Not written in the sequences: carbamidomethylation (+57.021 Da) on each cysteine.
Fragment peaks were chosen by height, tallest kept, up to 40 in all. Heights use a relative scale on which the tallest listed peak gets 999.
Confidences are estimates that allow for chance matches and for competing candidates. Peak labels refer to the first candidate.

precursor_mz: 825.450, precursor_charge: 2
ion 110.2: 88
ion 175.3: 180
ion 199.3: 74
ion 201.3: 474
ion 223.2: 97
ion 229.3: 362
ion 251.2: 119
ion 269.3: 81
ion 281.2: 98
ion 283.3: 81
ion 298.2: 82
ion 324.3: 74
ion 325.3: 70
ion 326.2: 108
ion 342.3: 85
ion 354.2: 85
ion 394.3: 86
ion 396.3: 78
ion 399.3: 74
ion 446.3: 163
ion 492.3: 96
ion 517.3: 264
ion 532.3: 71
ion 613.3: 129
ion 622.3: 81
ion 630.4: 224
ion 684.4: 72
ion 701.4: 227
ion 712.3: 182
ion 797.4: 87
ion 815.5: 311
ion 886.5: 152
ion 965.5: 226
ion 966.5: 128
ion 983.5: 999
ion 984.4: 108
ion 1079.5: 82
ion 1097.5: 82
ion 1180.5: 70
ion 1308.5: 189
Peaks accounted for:
y(1)	175.3
a(2)	201.3
b(2)	229.3
b(3)-H2O	324.3
b(3)	342.3
b(4)	399.3
y(4)	446.3
y(10)(2+)	492.3
y(5)	517.3
y(6)-NH3	613.3
y(6)	630.4
y(7)-NH3	684.4
y(7)	701.4
y(8)-H2O	797.4
y(8)	815.5
y(9)	886.5
y(10)-H2O	965.5
y(10)-H2O+i	966.5
y(10)	983.5
y(10)+i	984.4
y(11)-H2O	1079.5
y(11)	1097.5
y(12)	1180.5
y(14)	1308.5
Likeliest peptide: DLLGAT(-h2o)NPANALAGTLR (very likely, 90%)
Modifications: dehydration on T6
Intensity explained: 77%
Bond coverage: 13 of 16
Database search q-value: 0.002
Observed mass: 1648.885 Da

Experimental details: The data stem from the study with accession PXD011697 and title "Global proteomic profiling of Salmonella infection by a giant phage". The sample was taken from Salmonella phage SPN3US. Proteins were digested with trypsin. Instrument for these spectra: Orbitrap Fusion Lumos. Fragment m/z values are accurate only to about 0.5.